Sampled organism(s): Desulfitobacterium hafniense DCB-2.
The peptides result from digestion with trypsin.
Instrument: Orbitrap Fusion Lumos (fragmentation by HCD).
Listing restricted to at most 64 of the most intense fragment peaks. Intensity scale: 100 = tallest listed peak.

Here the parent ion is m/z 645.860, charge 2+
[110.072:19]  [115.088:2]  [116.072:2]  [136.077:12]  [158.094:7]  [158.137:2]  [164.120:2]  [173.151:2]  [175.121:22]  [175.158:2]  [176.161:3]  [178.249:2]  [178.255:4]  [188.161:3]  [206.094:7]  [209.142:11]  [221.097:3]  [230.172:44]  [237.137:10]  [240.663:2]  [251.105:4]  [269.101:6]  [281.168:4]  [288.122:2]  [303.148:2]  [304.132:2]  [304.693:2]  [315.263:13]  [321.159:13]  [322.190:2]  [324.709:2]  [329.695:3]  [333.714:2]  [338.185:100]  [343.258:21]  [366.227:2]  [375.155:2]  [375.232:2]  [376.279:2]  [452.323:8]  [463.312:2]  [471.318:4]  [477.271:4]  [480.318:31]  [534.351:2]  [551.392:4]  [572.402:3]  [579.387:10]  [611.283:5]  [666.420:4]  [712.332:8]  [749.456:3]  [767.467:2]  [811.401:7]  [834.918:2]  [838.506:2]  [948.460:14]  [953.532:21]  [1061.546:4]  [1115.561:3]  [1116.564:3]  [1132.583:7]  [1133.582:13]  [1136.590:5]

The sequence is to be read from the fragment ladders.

Charge 2+ and m/z 645.860 put the neutral mass of the precursor at 1289.705 Da.

From the C-terminus, the y series, with water plus one proton (19.018) as its origin:
y1 175.121: +156.103 = R
y2 338.185: +163.064 = Y
y? 712.332: +374.147 = a gap that this step does not resolve
y? 811.401: +99.069 = V
y? 948.460: +137.059 = H
From the last y ion to the whole peptide (MH+): 342.25 = L/I with the terminal +229.16

b series | from N-terminus | start H+ (1.007):
b1 343.258: +342.251 = L/I with the terminal +229.16
b2 480.318: +137.060 = H
b3 579.387: +99.069 = V
b4 666.420: +87.033 = S
b5 767.467: +101.047 = T
b6 838.506: +71.039 = A
b7 953.532: +115.026 = D
MH+ less water exceeds the last b ion by 319.17, corresponding to tentatively R + Y, order unknown

The peptide that matches is [TMT6plex]-LHVSTADYR, with a calculated mass of 1289.693 Da. Caveat: nothing in these steps tells L from I.

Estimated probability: 0.99
Peaks accounted for: y1 (175.12), y2 (338.19), y6 (712.33), y7 (811.40), y8 (948.46), b1 (343.26), b2 (480.32), b3 (579.39), b4 (666.42), b4^2 (333.71), b5 (767.47), b6 (838.51), b7 (953.53), b7^2 (477.27), y1-NH3 (158.09), y2-NH3 (321.16), b4-H2O^2 (324.71), b5-H2O (749.46), b5-H2O^2 (375.23), a1 (315.26), a2 (452.32), a3 (551.39), internal HV-CO (209.14), internal HV (237.14), internal TAD (288.12), internal STAD (375.16), imm(H) (110.07), imm(Y) (136.08), whole tag (230.17)